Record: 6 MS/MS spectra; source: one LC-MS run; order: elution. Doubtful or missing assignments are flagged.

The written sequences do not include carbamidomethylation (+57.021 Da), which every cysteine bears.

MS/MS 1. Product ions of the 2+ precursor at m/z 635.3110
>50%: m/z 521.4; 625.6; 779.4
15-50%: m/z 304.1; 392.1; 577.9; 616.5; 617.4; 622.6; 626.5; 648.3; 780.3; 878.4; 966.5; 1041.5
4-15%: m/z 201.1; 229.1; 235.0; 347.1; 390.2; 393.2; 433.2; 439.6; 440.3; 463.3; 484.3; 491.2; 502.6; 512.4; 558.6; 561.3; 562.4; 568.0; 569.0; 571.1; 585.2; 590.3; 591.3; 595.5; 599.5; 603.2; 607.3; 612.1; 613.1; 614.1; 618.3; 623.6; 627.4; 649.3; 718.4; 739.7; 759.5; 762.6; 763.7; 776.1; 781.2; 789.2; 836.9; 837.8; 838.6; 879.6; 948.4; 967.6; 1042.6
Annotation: a2 at 201.1; b2 at 229.1; y2 at 304.1; y6^2 at 390.2; b3 at 392.1; b3 13C at 393.2; y3 at 433.2; y7^2 at 439.6; a4 at 463.3; b4 at 491.2; y8-H2O^2 at 512.4; y8^2 at 521.4; y4 at 561.3; y4 13C at 562.4; y9^2 at 577.9; y5 at 648.3; y5 13C at 649.3; y6 at 779.4; y6 13C at 780.3; y7 at 878.4; y7 13C at 879.6; b8-H2O at 948.4; b8 at 966.5; b8 13C at 967.6; y8 at 1041.5; y8 13C at 1042.6
Peptide call: N[Deamidated]IYVMSKEER
P(correct): 99%
Other contenders: n/a
Modified residues: deamidation on N1
Molecular formula: C54H88N14O19S
Precursor mass error: +0.3 ppm
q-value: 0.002

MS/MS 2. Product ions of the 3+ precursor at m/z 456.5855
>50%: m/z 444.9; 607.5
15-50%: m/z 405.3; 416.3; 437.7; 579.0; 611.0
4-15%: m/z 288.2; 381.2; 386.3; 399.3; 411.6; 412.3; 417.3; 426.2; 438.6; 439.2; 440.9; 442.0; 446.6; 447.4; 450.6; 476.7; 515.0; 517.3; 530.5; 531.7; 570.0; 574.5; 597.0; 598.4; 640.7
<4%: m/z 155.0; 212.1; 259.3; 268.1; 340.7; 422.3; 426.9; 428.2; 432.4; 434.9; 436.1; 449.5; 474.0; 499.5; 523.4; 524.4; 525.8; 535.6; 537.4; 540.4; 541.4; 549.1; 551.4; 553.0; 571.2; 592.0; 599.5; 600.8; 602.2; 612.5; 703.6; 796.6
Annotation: b2 at 155.0; b3 at 212.1; y2 at 288.2; y3 at 416.3; b5 at 422.3; y11^3 at 437.7; y4 at 517.3; y9^2 at 579.0; y10-H2O^2 at 598.4; y10^2 at 607.5
Peptide call: GPGPLKN[Deamidated]WTQIR
P(correct): 95%
Other contenders: n/a
Modified residues: deamidation on N7
Molecular formula: C62H98N18O17
Precursor mass error: -0.8 ppm
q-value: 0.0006

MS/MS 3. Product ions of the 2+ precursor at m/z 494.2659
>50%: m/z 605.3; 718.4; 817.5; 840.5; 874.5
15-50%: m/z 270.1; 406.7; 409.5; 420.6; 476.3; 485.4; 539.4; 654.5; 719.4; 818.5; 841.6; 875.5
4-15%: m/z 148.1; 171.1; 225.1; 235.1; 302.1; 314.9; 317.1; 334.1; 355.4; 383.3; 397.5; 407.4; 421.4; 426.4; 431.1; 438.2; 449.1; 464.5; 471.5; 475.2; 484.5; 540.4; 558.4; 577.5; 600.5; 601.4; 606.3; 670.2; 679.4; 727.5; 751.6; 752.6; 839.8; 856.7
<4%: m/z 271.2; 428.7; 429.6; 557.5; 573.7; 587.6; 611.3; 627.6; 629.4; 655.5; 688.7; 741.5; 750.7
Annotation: y1 at 148.1; b2 at 171.1; b3 at 270.1; y2 at 334.1; b4 at 383.3; y6^2 at 409.5; y3-H2O at 431.1; y3 at 449.1; p-H2O^2 at 485.4; b5 at 539.4; b5 13C at 540.4; y4 at 605.3; y4 13C at 606.3; b6 at 654.5; b6 13C at 655.5; y5 at 718.4; y5 13C at 719.4; y6 at 817.5; y6 13C at 818.5; b7 at 840.5; b7 13C at 841.6; y7 at 874.5; y7 13C at 875.5
Peptide call: IGVIRDWE
P(correct): 99%
Other contenders: n/a
Modified residues: none
Molecular formula: C45H70N12O13
Precursor mass error: -1.3 ppm
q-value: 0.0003

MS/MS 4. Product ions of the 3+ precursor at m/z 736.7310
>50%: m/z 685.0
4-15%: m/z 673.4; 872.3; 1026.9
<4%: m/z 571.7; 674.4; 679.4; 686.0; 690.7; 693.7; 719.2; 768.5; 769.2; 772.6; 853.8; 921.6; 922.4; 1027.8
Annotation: y6 at 673.4; y6 13C at 674.4; y18^3 at 685.0; b13^2 at 719.2; y15^2 at 872.3; y18^2 at 1026.9
Peptide call: GVPIVNNEEDQKLVGIITNR
P(correct): 90%
Other contenders: n/a
Modified residues: none
Molecular formula: C95H162N28O32
Precursor mass error: -9.0 ppm
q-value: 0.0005

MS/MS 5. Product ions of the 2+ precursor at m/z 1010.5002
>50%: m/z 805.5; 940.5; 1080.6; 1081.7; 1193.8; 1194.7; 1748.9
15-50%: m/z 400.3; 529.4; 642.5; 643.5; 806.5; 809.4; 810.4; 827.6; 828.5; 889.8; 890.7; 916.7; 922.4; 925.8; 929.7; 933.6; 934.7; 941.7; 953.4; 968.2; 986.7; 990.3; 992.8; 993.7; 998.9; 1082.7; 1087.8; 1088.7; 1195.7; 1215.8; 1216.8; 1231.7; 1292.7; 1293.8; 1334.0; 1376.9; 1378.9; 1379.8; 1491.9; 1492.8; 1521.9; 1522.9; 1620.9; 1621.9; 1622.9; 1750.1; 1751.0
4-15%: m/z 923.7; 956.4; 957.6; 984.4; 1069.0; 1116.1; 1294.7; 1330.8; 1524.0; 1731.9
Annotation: y3 at 400.3; y4 at 529.4; y5 at 642.5; y5 13C at 643.5; y6 at 805.5; y6 13C at 806.5; b9-H2O at 809.4; b9-NH3 at 810.4; b9 at 827.6; y16^2 at 925.8; y7 at 933.6; y7 13C at 934.7; b10 at 940.5; y8 at 1080.6; y9 at 1193.8; y10 at 1292.7; b13 at 1378.9; b13 13C at 1379.8; b14 at 1491.9; y13 at 1521.9; y13 13C at 1522.9; b15 at 1620.9; b15 13C at 1621.9; b16-NH3 at 1731.9; b16 at 1748.9; b16 13C at 1750.1
Peptide call: GIAQQ[Deamidated]GGDVIFQYLEQPR
P(correct): 65%
Other contenders: GIAQ[Deamidated]QGGDVIFQYLEQPR [30%]
These differ only in where the modification sits.

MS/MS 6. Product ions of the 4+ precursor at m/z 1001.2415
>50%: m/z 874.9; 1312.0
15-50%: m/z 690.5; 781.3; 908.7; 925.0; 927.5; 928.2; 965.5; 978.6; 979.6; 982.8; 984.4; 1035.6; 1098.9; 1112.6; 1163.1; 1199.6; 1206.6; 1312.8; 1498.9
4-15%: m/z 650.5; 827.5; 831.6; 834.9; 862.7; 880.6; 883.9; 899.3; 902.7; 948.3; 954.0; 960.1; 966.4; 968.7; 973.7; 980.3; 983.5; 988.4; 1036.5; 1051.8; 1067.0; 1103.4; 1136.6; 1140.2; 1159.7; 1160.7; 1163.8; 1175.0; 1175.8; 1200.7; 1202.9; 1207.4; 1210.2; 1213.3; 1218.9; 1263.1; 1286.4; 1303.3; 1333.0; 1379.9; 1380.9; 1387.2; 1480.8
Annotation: b7 at 831.6; y23^3 at 874.9; b8 at 978.6; y17^2 at 984.4; y19^2 at 1098.9; y20^2 at 1163.1; y21^2 or y10-H2O at 1206.6; y22^2 at 1263.1; y23^2 at 1312.0
Peptide call: YAILKEIFEGNTPLSENDIGVTEDQFDDAVNFLKR with an M+1 precursor
P(correct): 40%
Other contenders: YAILKEIFEGN[Deamidated]TPLSENDIGVTEDQFDDAVNFLKR [15%]; YAILKEIFEGNTPLSENDIGVTEDQ[Deamidated]FDDAVNFLKR [10%]; YAILKEIFEGNTPLSEN[Deamidated]DIGVTEDQFDDAVNFLKR [10%]

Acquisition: The material is from Bacillus subtilis subsp. subtilis str. 168. The sample: strain: 168 trp+; material: cells (intracellular proteins); extract: Arg-C digest; method: LTQ Orbitrap Elite, CID. The spectra were recorded with CID fragmentation. Fragment m/z values are accurate only to about 0.5.